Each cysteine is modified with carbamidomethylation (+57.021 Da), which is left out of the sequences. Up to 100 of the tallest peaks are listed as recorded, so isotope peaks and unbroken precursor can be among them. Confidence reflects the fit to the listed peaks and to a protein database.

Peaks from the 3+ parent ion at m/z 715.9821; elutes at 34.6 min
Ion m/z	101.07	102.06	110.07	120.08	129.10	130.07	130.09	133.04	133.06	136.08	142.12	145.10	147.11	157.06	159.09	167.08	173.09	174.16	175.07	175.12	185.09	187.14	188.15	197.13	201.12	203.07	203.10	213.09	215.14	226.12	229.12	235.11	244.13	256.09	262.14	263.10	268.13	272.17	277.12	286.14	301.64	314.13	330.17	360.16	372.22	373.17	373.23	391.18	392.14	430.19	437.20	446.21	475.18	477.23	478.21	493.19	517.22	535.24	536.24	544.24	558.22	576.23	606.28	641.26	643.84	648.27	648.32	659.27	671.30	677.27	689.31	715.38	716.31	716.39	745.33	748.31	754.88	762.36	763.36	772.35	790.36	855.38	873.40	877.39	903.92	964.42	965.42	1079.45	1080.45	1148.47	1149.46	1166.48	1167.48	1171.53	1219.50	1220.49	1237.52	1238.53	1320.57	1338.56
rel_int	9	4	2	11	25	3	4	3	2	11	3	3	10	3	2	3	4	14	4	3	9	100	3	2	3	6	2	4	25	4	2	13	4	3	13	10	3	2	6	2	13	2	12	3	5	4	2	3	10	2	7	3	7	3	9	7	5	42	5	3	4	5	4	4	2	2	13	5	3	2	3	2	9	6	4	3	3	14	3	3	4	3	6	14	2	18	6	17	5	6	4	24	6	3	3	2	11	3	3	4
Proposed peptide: TIDFETTTASDSDNLGSEDK
P(correct): 99%
Competing matches: none
Modified residues: none
Theoretical neutral mass: 2144.9233 Da
Mass error: +0.5 ppm
Explained intensity: 73%
Backbone bonds with an ion: 17 of 19
Source protein: Alpha-2-antiplasmin isoform X1 (serpinf2.L, A0A1L8HD88)
Measured neutral mass: 2144.924 Da
Ion assignments:
imm. E	102.06
imm. F	120.08
y1-18	129.10
y1-17	130.09
TA-28 internal	145.10
y1	147.11
TA internal	173.09
SD-28 internal	175.07
TT-18 internal	185.09
a2	187.14
a2 M+1	188.15
b2-18	197.13
ID-28 internal	201.12
SD internal	203.07
TT internal	203.10
b2	215.14
ID internal	229.12
DF-28 internal	235.11
y2-18	244.13
y2	262.14
DF internal	263.10
FE internal	277.12
b3	330.17
y3-18	373.17
y3	391.18
DFE internal	392.14
y8-18^2	430.19
b4	477.23
y4	478.21
DFET internal	493.19
y5-18	517.22
y5	535.24
y5 M+1	536.24
b5	606.28
y6	648.32
b6-18	689.31
y7-17	745.33
y7	762.36
y7 M+1	763.36
b7-18	790.36
y8	877.39
y9	964.42
y9 M+1	965.42
y10	1079.45
y10 M+1	1080.45
y11-18	1148.47
y11	1166.48
y11 M+1	1167.48
y12-18	1219.50
y12	1237.52
y12 M+1	1238.53
y13-18	1320.57
y13	1338.56

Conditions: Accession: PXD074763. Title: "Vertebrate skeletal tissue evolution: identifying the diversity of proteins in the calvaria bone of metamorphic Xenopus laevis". The sample comes from Xenopus laevis. Recorded for this sample: material: calvaria bone (frontoparietal); time: stage NF60 (metamorphic tadpole). Peptides were produced with trypsin as the protease. Tandem mass spectra were obtained on Q Exactive HF-X by means of HCD fragmentation.